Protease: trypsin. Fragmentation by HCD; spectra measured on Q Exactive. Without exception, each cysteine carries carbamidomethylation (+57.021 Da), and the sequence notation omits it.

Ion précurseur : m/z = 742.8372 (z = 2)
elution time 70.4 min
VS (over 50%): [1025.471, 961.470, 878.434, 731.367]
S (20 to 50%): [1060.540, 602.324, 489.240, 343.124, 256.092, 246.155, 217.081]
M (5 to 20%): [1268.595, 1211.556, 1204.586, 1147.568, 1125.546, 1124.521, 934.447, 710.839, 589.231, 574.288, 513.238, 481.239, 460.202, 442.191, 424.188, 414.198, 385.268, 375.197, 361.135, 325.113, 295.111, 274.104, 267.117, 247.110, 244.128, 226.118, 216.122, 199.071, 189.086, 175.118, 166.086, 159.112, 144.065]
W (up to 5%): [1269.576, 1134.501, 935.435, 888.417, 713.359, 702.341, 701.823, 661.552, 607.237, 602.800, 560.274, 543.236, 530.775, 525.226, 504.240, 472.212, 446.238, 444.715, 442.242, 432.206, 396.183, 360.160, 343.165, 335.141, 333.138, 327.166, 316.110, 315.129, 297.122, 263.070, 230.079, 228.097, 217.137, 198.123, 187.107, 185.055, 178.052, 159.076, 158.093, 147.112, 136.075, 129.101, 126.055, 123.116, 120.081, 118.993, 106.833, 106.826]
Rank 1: unidentified
Neutral mass: 1483.660 Da